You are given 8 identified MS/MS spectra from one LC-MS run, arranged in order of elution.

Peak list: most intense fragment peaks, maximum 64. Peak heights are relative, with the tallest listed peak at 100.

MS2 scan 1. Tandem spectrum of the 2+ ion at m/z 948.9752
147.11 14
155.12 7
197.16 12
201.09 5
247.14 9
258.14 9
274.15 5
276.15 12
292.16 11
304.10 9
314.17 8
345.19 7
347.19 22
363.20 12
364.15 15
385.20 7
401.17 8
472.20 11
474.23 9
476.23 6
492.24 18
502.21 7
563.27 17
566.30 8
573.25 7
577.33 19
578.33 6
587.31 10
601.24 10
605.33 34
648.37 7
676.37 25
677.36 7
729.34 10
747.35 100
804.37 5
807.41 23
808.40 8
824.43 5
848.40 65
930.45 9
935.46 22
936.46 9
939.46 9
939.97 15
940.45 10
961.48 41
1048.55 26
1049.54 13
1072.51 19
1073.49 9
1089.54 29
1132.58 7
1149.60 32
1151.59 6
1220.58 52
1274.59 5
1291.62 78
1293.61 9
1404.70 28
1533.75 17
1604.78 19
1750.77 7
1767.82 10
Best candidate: KYAEIAMQITPSSEAEK isolated at M+1 (high)
Elemental formula: C82H134N20O29S
Share of listed intensity explained: 82%
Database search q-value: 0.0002
Precursor neutral mass: 1895.936 Da (M+1 peak)
Interpreted peaks:
  147.11 y1
  201.09 int(AE)
  258.14 y2-H2O
  274.15 b2-H2O
  276.15 y2
  292.16 b2
  345.19 b3-H2O
  347.19 y3
  363.20 b3
  364.15 int(YAE)
  401.17 int(PSSE)
  474.23 b4-H2O
  476.23 y4
  492.24 b4
  563.27 y5
  566.30 b10-H2O^2
  577.33 a5
  587.31 b5-H2O
  605.33 b5
  648.37 a6
  676.37 b6
  729.34 y7-H2O
  747.35 y7
  807.41 b7
  848.40 y8
  935.46 b8
  939.46 prec-H2O^2
  939.97 prec-NH3^2
  961.48 y9
  1048.55 b9
  1072.51 y10-NH3
  1089.54 y10
  1132.58 b10-NH3
  1149.60 b10
  1220.58 y11
  1274.59 y12-NH3
  1291.62 y12
  1404.70 y13
  1533.75 y14
  1604.78 y15
  1767.82 y16

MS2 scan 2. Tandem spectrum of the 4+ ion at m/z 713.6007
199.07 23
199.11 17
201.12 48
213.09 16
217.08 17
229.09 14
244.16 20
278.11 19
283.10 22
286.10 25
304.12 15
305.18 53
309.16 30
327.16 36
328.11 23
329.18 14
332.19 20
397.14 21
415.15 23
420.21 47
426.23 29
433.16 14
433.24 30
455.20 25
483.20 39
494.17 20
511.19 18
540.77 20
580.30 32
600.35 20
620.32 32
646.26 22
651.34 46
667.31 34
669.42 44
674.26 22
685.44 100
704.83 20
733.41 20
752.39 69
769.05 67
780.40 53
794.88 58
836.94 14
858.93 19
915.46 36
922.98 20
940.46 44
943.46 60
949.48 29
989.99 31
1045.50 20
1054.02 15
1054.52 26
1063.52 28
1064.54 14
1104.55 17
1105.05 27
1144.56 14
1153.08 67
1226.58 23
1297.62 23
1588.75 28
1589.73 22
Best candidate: LSDTEPTQVYKPGHAYNSELSLDGTK isolated at M+1 (high)
Elemental formula: C124H192N32O45
Share of listed intensity explained: 45%
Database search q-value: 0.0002
Precursor neutral mass: 2850.374 Da (M+1 peak)
Interpreted peaks:
  201.12 b2
  305.18 y3
  309.16 int(PTQ-H2O)
  327.16 int(PTQ)
  329.18 int(TQV)
  420.21 y4
  426.23 int(PTQV)
  433.16 int(SDTE)
  620.32 y6
  733.41 y7
  769.05 y21^3
  794.88 y15^2
  858.93 y16^2
  940.46 y17^2
  949.48 y9
  989.99 y18^2
  1045.50 y10-H2O
  1054.02 y19^2
  1054.52 y19^2 isotope
  1063.52 y10
  1104.55 y20^2
  1105.05 y20^2 isotope
  1144.56 y21-NH3^2
  1153.08 y21^2
  1226.58 y11
  1297.62 y12
  1588.75 y15

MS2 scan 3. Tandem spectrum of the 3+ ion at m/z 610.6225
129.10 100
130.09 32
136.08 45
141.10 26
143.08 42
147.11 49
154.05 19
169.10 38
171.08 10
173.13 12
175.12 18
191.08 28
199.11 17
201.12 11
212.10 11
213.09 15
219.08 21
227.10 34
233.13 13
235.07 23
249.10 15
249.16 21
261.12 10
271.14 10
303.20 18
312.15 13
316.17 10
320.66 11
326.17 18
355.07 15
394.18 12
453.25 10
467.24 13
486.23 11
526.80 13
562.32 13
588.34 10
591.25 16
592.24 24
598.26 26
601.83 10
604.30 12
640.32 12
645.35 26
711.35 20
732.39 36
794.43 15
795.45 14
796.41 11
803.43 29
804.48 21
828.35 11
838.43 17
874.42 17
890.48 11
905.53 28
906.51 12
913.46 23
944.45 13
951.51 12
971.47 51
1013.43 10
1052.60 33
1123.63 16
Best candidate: KWNPNM(ox)APYIYMER isolated at M+1 (high)
Elemental formula: C83H121N21O22S2
Share of listed intensity explained: 18%
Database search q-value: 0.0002
Precursor neutral mass: 1828.846 Da (M+1 peak)
Interpreted peaks:
  136.08 Imm-Y
  175.12 y1
  312.15 b5-NH3^2
  320.66 b5^2
  394.18 b6^2
  486.23 y7^2
  598.26 y4
  640.32 b5
  711.35 y5
  874.42 y6
  971.47 y7

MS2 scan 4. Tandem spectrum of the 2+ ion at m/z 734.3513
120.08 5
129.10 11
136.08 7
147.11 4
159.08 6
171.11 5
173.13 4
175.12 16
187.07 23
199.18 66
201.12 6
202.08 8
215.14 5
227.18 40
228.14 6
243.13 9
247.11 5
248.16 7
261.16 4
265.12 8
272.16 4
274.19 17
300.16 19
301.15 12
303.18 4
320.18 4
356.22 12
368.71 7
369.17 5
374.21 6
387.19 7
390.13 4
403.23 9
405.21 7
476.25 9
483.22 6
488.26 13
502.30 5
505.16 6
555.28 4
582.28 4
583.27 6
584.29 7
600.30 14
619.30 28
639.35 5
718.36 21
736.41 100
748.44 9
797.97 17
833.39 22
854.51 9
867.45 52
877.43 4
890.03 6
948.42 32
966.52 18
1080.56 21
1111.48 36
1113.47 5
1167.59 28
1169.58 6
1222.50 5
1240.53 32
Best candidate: LLEYDDVMNAQR isolated at M+1 (high)
Elemental formula: C62H99N17O22S
Share of listed intensity explained: 37%
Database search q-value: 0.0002
Precursor neutral mass: 1466.688 Da (M+1 peak)
Interpreted peaks:
  136.08 Imm-Y
  175.12 y1
  199.18 a2
  227.18 b2
  303.18 y2
  356.22 b3
  374.21 y3
  488.26 y4
  619.30 y5
  718.36 y6
  833.39 y7
  948.42 y8
  1111.48 y9
  1240.53 y10

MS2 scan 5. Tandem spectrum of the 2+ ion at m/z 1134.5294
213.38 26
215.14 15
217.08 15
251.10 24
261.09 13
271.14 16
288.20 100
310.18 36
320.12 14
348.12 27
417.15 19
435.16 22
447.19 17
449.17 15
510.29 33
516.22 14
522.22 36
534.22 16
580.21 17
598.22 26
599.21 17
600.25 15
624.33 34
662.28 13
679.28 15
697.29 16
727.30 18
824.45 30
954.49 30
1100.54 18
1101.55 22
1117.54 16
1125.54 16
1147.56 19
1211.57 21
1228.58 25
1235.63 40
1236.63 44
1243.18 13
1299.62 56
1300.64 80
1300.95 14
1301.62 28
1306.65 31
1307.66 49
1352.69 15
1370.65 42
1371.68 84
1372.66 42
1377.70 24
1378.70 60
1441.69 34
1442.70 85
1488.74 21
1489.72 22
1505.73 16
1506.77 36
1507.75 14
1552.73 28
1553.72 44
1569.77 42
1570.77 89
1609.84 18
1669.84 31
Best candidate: YSSEMVQAAAQM(ox)ESLNSLYK isolated at M+2 (high)
Elemental formula: C96H152N24O35S2
Share of listed intensity explained: 54%
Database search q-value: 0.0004
Precursor neutral mass: 2267.044 Da (M+2 peak)
Interpreted peaks:
  251.10 b2
  271.14 int(QAA)
  310.18 y2
  320.12 b3-H2O
  348.12 int(SEM)
  435.16 int(SSEM)
  449.17 b4-H2O
  510.29 y4
  580.21 b5-H2O
  598.22 b5
  624.33 y5
  697.29 b6
  824.45 y7
  1100.54 y9
  1211.57 y10-NH3
  1228.58 y10
  1235.63 y11-CH4SO
  1236.63 y11-CH4SO isotope
  1299.62 y11
  1306.65 y12-CH4SO
  1307.66 y12-CH4SO isotope
  1370.65 y12
  1377.70 y13-CH4SO
  1378.70 y13-CH4SO isotope
  1441.69 y13
  1442.70 y13 isotope
  1552.73 y14-NH3
  1553.72 y14-NH3 isotope
  1569.77 y14
  1570.77 y14 isotope

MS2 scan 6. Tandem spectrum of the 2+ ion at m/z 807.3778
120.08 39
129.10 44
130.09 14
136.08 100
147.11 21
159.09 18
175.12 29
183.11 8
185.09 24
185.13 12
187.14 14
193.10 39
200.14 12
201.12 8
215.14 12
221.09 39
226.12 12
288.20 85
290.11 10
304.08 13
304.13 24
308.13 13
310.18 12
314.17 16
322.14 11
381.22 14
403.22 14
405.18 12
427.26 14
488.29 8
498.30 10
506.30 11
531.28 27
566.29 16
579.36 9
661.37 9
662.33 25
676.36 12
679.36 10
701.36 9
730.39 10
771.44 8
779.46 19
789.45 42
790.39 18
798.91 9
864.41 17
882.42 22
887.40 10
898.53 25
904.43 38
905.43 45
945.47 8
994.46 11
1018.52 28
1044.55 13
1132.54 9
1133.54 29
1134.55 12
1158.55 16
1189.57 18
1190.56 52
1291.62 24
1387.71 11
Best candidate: GYTTGDLNQMGADLR isolated at M+2 (high)
Elemental formula: C66H106N20O25S
Share of listed intensity explained: 42%
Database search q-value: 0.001
Precursor neutral mass: 1612.741 Da (M+2 peak)
Interpreted peaks:
  136.08 Imm-Y
  175.12 y1
  193.10 a2
  221.09 b2
  288.20 y2
  304.13 b3-H2O
  322.14 b3
  405.18 b4-H2O
  531.28 y5
  662.33 y6
  790.39 y7
  887.40 y8-NH3
  904.43 y8
  905.43 y8 isotope
  1132.54 y10
  1133.54 y10 isotope
  1189.57 y11

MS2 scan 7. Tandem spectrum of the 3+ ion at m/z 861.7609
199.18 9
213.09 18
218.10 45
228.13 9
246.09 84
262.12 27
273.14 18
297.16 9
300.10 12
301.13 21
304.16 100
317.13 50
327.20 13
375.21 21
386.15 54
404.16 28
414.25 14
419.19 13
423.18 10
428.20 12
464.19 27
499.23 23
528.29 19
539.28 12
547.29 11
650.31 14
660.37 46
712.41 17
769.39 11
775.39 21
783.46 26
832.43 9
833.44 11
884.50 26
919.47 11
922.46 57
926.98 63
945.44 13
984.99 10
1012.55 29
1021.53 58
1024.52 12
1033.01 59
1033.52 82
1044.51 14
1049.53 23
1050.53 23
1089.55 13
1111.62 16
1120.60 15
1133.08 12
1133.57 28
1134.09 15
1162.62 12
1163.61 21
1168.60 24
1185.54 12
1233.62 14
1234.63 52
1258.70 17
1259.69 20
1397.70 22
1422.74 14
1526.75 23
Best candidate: NMASLPDPTKEYNVVFDLKDER isolated at M+2 (high)
Elemental formula: C113H177N29O38S
Share of listed intensity explained: 63%
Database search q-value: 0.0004
Precursor neutral mass: 2582.261 Da (M+2 peak)
Interpreted peaks:
  213.09 int(PD)
  218.10 a2
  246.09 b2
  300.10 b3-NH3
  304.16 y2
  317.13 b3
  327.20 int(PTK)
  386.15 b4-H2O
  404.16 b4
  419.19 y3
  499.23 b5-H2O
  539.28 int(PDPTK)
  547.29 y4
  660.37 y5
  775.39 y6
  922.46 y7
  926.98 y15^2
  1021.53 y8
  1024.52 y17-NH3^2
  1033.01 y17^2
  1033.52 y17^2 isotope
  1089.55 y18^2
  1120.60 y9
  1133.08 y19^2
  1168.60 y20^2
  1234.63 y10
  1397.70 y11
  1526.75 y12

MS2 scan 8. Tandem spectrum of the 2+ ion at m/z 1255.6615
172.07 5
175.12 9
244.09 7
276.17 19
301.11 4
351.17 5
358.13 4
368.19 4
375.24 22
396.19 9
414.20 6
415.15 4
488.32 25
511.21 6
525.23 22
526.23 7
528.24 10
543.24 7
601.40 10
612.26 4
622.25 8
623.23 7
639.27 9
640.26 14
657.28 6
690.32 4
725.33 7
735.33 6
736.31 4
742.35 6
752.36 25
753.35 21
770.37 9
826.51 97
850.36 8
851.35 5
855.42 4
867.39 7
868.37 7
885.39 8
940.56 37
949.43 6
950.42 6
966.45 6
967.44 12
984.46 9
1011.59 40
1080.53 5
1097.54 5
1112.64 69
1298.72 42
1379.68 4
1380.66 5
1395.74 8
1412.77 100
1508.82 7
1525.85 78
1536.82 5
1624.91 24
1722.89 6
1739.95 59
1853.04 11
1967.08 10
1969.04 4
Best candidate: ELGNENIDVINWTANPQLLVTR isolated at M+1 (high)
Elemental formula: C110H177N31O36
Share of listed intensity explained: 87%
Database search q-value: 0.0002
Precursor neutral mass: 2509.308 Da (M+1 peak)
Interpreted peaks:
  172.07 int(GN)
  175.12 y1
  244.09 int(NE)
  276.17 y2
  301.11 int(GNE)
  358.13 int(NEN)
  375.24 y3
  396.19 b4-H2O
  414.20 b4
  415.15 int(GNEN)
  488.32 y4
  525.23 b5-H2O
  543.24 b5
  601.40 y5
  639.27 b6-H2O
  640.26 b6-NH3
  657.28 b6
  752.36 b7-H2O
  753.35 b7-NH3
  770.37 b7
  826.51 y7
  867.39 b8-H2O
  868.37 b8-NH3
  885.39 b8
  940.56 y8
  966.45 b9-H2O
  967.44 b9-NH3
  984.46 b9
  1011.59 y9
  1080.53 b10-NH3
  1097.54 b10
  1112.64 y10
  1298.72 y11
  1380.66 b12-NH3
  1395.74 y12-NH3
  1412.77 y12
  1508.82 y13-NH3
  1525.85 y13
  1624.91 y14
  1739.95 y15
  1853.04 y16
  1967.08 y17

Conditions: Organism: Maribacter sp. MAR_2009_72. Cells pelleted, bead-beating lysis, short SDS-PAGE run, in-gel trypsin digestion, C18 desalting; EASY-nLC 1200 with self-packed C18 column, 85 min gradient, Q Exactive HF data-dependent top 15 acquisition, label-free quantification. Recorded for this sample: strain: MAR_2009_72 (DSM 29384); material: cells; medium: HaHa_100V with 0.3 g/L casamino acids; treatment: galactose; dose: 2 g/L; time: harvest at OD600 0.25. The peptides result from digestion with trypsin. Acquisition: HCD on Q Exactive HF.